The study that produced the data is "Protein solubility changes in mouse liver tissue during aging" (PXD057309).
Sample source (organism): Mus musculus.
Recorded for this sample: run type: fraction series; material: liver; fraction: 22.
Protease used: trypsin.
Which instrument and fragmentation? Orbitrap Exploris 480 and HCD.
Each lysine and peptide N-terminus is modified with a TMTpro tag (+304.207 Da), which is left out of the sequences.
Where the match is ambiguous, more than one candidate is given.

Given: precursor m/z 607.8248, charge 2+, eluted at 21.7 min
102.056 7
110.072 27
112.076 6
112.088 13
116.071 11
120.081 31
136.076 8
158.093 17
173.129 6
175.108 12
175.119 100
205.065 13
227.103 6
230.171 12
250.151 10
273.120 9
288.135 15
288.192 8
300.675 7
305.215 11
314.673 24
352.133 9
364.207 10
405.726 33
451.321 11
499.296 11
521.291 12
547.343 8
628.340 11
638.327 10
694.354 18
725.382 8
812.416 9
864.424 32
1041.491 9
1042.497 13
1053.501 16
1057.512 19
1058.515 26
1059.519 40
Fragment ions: y1 +R = 175.119, y6 = 694.354, b2 +SE = 521.291, b4 +FG = 725.382, b5 +S = 812.416, y1-NH3 = 158.093, y2-NH3 = 273.120, immonium E = 102.056, immonium R-NH3 = 112.088, immonium F = 120.081, tag ion = 305.215
Possible peptides:
- SEFGSLDR, firm
Elemental formula: C46[13C]7H84N12[15N]2O18 | Theoretical neutral mass: 1213.6264 Da | Error: +7.1 ppm | Share of listed intensity explained: 36% | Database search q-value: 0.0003 | Precursor neutral mass: 1213.635 Da | Residues whose order the peaks leave open: S1-E2, F3-G4, L6-D7